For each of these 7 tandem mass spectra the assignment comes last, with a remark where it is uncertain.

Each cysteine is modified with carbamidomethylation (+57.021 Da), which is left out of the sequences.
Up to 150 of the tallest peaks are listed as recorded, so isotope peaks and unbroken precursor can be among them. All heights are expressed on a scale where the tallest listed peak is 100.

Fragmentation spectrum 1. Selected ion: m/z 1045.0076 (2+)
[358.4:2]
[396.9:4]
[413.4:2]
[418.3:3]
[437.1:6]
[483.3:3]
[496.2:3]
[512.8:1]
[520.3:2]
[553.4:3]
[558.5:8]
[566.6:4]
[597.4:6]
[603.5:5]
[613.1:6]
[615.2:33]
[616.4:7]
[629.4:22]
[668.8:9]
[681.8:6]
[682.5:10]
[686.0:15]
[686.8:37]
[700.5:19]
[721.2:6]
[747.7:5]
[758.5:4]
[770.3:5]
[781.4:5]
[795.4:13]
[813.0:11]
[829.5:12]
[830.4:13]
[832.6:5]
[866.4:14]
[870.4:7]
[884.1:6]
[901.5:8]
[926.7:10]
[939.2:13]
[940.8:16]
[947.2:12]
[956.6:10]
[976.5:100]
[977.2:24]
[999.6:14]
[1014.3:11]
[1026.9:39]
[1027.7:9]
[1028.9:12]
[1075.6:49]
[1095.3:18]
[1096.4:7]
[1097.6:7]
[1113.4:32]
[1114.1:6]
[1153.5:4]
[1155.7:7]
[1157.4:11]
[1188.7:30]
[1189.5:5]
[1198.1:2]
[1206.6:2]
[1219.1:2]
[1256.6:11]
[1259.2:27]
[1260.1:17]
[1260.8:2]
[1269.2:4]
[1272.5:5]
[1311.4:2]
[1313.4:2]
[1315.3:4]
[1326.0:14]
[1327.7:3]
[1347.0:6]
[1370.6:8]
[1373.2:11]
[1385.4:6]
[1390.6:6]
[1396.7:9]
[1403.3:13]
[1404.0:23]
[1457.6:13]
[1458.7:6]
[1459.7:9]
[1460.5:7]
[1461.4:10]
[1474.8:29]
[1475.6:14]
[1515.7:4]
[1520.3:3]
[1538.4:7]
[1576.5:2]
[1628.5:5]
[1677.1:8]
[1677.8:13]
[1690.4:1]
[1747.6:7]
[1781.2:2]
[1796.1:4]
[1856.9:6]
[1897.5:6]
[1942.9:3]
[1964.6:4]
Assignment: AEDNADTLALVFE(me)APNQEK (prob. 90%)
Formula: C90H141N23O34
Explained intensity: 38%
Precursor neutral mass: 2088.001 Da
What each peak is:
ion	m/z
b5-H2O	483.3
y5-H2O	597.4
y5	615.2
y12^2	686.8
b7-NH3	700.5
y7	829.5
b8	830.4
b9	901.5
y8	976.5
b10	1014.3
y9	1075.6
b11	1113.4
y10	1188.7
y10 13C	1189.5
b12	1260.8
b14-NH3	1457.6
b14-NH3 13C	1458.7
b14	1474.8
b14 13C	1475.6
b17-H2O	1796.1
b18	1942.9

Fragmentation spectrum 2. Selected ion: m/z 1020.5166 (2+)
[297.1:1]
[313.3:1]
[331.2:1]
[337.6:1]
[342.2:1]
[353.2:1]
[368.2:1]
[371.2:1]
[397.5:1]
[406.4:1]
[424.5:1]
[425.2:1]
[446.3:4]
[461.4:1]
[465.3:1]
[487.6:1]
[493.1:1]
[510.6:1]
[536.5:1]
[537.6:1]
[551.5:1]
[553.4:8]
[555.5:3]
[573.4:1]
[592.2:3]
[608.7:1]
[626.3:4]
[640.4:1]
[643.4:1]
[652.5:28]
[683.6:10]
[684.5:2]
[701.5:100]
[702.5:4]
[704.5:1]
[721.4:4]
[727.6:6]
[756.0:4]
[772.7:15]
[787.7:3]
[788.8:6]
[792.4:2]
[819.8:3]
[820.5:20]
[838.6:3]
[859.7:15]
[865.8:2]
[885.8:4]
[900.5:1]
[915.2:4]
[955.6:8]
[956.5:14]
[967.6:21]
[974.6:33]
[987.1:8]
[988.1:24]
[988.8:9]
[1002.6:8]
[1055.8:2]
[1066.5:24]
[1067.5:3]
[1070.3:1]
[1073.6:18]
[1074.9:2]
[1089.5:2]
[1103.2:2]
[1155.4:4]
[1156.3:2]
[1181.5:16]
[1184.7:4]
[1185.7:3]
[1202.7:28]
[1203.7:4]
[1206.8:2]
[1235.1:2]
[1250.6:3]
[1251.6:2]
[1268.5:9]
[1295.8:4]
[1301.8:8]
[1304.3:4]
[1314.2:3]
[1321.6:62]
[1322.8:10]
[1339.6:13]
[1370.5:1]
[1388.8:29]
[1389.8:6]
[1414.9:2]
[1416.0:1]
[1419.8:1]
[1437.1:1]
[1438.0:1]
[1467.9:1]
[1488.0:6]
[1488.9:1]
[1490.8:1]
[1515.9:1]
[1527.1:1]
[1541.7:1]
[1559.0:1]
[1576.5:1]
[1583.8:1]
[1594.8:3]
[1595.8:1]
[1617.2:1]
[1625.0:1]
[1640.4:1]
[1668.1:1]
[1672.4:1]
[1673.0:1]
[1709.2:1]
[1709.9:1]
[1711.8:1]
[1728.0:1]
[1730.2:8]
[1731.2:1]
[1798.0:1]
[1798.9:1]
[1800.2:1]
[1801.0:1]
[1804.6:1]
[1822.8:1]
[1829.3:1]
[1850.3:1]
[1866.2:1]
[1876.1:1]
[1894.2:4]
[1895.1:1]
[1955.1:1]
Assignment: (+26)-GQVGGQVSVEVDSAPGTDLAK (prob. 90%)
Explained intensity: 75%
Precursor neutral mass: 2039.019 Da
What each peak is:
ion	m/z
y4	446.3
b6	553.4
b7	652.5
y7-H2O	683.6
y7	701.5
y7 13C	702.5
b8-H2O	721.4
y8	772.7
b9-H2O	820.5
b9	838.6
y9	859.7
y18^2	865.8
y19^2	915.2
y10-H2O	956.5
b10	967.6
y10	974.6
b11	1066.5
b11 13C	1067.5
y11	1073.6
b12	1181.5
y12-H2O	1184.7
y12	1202.7
y12 13C	1203.7
b13-H2O	1250.6
b13	1268.5
y13	1301.8
b14-H2O	1321.6
b14-H2O 13C	1322.8
b14	1339.6
y14	1388.8
y14 13C	1389.8
y15	1488.0
y15 13C	1488.9
b17	1594.8
b17 13C	1595.8
b20	1894.2
b20 13C	1895.1

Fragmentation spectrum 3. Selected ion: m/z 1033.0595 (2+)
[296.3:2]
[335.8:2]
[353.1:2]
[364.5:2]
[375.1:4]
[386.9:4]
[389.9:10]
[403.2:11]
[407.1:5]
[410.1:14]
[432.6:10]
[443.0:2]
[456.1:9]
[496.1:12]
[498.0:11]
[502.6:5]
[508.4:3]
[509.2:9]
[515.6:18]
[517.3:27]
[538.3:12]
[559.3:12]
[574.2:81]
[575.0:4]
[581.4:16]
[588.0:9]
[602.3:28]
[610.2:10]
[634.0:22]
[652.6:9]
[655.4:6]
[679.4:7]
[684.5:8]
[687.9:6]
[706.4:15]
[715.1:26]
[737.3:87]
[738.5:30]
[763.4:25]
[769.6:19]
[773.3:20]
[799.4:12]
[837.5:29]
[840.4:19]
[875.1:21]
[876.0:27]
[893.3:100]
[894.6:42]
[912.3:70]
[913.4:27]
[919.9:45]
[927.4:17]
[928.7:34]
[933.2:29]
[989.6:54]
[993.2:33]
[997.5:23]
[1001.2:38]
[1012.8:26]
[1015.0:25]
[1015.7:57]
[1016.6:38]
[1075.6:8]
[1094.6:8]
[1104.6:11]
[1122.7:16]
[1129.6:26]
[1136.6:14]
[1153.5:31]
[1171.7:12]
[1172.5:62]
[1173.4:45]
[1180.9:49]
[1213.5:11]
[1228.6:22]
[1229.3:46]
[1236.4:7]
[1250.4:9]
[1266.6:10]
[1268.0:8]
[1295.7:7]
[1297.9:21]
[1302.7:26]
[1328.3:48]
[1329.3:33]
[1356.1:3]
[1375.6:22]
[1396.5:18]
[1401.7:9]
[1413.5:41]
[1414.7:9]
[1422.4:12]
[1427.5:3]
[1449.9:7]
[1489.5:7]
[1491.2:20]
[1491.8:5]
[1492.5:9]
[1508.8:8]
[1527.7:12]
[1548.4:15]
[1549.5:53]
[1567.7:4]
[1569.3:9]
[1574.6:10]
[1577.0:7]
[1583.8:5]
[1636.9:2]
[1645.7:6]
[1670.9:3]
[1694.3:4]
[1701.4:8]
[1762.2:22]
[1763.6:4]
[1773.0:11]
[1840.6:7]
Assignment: (+26)-VTPQSLFILFGVYGDVQR (prob. 90%)
Explained intensity: 32%
Precursor neutral mass: 2064.104 Da
What each peak is:
ion	m/z
y4	517.3
y5	574.2
y11^2 or b6-H2O	634.0
y6	737.3
y6 13C	738.5
b7	799.4
y8	893.3
b8	912.3
b8 13C	913.4
y16^2	919.9
y10	1153.5
b10	1172.5
b10 13C	1173.4
y11	1266.6
y12-NH3	1396.5
y12	1413.5
y12 13C	1414.7
b13	1491.8
y13-H2O	1508.8
b15-H2O	1645.7

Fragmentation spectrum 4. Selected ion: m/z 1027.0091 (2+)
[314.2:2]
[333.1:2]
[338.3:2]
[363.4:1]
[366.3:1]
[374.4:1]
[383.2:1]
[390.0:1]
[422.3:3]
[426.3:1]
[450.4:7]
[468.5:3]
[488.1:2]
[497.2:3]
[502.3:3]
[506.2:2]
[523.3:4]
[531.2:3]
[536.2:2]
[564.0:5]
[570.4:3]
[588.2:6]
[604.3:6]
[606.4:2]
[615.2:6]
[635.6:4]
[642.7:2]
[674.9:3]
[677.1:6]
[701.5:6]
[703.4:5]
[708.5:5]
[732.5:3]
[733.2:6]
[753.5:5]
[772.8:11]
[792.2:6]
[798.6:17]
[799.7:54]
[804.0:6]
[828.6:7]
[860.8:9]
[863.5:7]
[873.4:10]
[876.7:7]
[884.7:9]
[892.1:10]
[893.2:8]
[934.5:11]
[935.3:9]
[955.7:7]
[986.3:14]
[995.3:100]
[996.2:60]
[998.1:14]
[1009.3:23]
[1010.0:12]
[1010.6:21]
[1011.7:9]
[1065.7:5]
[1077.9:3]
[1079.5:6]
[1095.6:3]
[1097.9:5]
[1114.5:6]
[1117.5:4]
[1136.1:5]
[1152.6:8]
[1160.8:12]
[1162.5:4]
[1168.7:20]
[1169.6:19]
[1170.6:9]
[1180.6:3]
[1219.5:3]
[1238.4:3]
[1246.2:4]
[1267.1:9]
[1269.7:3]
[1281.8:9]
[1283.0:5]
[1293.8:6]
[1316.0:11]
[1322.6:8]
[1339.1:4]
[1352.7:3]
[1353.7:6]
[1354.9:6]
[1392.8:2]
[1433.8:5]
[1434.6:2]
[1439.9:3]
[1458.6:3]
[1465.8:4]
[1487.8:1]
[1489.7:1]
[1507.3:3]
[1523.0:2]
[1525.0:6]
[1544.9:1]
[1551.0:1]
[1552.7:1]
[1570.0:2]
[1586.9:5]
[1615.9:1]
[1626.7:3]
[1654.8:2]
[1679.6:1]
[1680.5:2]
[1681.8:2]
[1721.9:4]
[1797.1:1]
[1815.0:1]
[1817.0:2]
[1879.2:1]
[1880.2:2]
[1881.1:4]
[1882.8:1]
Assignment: (+26)-EDLM(ox)GLAIGTHGSNIQQAR (prob. 90%)
Explained intensity: 18%
Precursor neutral mass: 2052.004 Da
What each peak is:
ion	m/z
b3-H2O	366.3
y4	502.3
b4	531.2
b5-H2O	570.4
b5	588.2
y13^2	677.1
b6	701.5
y7-H2O	798.6
y8	873.4
y17^2	892.1
y9	1010.6
y9 13C	1011.7
a11	1152.6
y11	1168.7
b11	1180.6
y12	1281.8
y12 13C	1283.0
y13	1352.7
y14	1465.8

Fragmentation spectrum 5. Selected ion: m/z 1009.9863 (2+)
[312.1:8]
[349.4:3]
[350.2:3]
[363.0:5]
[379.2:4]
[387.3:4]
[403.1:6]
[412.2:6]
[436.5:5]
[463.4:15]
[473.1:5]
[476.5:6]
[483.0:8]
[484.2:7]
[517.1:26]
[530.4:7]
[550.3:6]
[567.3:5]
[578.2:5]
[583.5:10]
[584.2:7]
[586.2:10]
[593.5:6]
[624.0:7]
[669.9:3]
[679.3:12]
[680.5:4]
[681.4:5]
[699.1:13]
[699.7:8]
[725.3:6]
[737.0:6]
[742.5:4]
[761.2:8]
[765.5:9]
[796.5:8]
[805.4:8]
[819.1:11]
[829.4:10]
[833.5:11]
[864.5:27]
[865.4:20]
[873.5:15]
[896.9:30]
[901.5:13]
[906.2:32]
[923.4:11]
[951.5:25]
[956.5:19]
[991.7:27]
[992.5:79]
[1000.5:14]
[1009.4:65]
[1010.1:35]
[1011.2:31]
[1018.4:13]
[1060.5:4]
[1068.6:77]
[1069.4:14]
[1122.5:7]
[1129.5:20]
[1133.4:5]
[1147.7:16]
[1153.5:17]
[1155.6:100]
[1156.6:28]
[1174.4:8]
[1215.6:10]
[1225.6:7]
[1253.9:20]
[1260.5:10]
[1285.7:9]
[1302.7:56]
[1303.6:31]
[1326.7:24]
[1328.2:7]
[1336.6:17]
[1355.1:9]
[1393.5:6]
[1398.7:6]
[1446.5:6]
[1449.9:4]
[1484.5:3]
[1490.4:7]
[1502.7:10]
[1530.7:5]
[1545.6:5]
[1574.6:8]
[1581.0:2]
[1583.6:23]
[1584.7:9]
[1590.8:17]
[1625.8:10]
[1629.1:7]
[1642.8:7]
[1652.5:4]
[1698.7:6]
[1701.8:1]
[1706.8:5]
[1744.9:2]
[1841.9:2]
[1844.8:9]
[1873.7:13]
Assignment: (+26)-SASSASSLFSPSSTLFSSSR (prob. 40%); anything else (prob. 60%)
Precursor neutral mass: 2017.958 Da
What each peak is:
ion	m/z
b5-H2O	412.2
b6	517.1
y5	583.5
b7-H2O	586.2
y6-NH3	679.3
y6-NH3 13C	680.5
b9	864.5
a10	923.4
b10	951.5
y10	1068.6
y10 13C	1069.4
y11	1155.6
y11 13C	1156.6
y12-NH3	1285.7
y12	1302.7
y12 13C	1303.6
y13-NH3	1398.7
y14	1502.7
b19	1844.8

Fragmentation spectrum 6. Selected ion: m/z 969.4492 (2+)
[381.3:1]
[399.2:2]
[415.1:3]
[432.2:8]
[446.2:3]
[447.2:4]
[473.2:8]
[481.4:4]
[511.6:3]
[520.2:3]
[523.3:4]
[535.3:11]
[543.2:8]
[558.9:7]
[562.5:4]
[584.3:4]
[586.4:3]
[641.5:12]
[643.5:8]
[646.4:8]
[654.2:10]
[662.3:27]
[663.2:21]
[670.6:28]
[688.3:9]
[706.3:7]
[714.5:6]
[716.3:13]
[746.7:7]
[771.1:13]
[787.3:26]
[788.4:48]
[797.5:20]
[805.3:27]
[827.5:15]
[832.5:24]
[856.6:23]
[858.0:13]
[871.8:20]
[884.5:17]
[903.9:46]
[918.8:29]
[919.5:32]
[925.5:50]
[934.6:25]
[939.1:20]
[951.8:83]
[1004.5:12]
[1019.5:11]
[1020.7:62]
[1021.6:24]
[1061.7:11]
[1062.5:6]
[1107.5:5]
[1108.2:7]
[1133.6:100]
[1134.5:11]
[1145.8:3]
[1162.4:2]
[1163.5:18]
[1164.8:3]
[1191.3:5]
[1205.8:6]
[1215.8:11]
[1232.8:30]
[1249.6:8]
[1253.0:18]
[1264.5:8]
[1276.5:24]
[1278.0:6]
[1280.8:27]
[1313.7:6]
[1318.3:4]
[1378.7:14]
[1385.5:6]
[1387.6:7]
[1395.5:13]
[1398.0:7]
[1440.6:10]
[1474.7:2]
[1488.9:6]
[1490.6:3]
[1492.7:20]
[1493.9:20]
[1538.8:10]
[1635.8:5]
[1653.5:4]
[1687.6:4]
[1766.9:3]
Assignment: (ac)-ENCPYVITSGITEQER (prob. 90%)
Formula: C81H128N22O31S
Explained intensity: 42%
Precursor neutral mass: 1936.884 Da
What each peak is:
ion	m/z
y3-NH3	415.1
y3	432.2
b3	446.2
y5	662.3
b5-H2O	688.3
b5	706.3
b6-H2O	787.3
b6-NH3	788.4
b6	805.3
y7	832.5
y8	919.5
b8	1019.5
y9	1020.7
y9 13C	1021.6
y10	1133.6
y10 13C	1134.5
b10	1163.5
y11	1232.8
b11	1276.5
y12-NH3	1378.7
y12	1395.5
y13-H2O	1474.7
y13	1492.7
y14-NH3	1635.8
y15	1766.9

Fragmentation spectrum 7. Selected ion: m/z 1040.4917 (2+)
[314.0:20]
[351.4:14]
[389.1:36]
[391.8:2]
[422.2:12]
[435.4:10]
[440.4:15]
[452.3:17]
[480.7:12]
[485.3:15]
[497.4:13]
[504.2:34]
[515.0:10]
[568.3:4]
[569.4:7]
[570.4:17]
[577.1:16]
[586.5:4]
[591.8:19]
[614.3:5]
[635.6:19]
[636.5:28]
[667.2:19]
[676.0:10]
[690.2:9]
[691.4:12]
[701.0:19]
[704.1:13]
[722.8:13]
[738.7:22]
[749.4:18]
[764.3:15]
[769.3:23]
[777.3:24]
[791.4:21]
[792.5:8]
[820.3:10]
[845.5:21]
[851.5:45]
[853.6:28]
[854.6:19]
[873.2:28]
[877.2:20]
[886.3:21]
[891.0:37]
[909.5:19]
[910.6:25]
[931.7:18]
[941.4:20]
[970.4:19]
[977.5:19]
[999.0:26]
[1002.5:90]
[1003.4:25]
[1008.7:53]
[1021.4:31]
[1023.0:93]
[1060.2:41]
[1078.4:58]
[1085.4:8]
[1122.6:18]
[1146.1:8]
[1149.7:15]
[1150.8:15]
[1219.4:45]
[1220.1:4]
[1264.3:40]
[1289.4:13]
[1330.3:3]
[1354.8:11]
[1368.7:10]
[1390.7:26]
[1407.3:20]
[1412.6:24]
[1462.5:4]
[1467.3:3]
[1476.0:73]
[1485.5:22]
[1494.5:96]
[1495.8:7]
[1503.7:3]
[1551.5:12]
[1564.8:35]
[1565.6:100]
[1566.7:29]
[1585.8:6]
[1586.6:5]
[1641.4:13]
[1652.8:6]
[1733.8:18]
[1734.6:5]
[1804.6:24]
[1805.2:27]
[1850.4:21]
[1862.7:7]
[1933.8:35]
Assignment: TQTAIASE(me)DM(ox)PNTLTEAEK (prob. 90%)
Formula: C85H142N22O36S
Explained intensity: 33%
Precursor neutral mass: 2078.969 Da
What each peak is:
ion	m/z
b3-NH3	314.0
b5-H2O	497.4
b5	515.0
b6-H2O	568.3
b6-NH3	569.4
y5	577.1
b6	586.5
y6	690.2
y7	791.4
y7 13C	792.5
y9	1002.5
y9 13C	1003.4
b10	1078.4
y10	1149.7
y11	1264.3
b12	1289.4
b13	1390.7
b14-H2O	1485.5
y13	1494.5
b14	1503.7
y14	1565.6
y14 13C	1566.7
b16	1733.8
b16 13C	1734.6
b17	1804.6
b18	1933.8

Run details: The specimen is from Homo sapiens. The proteins underwent trypsin digestion. Low-resolution MS/MS; allow 0.5 m/z on fragment masses.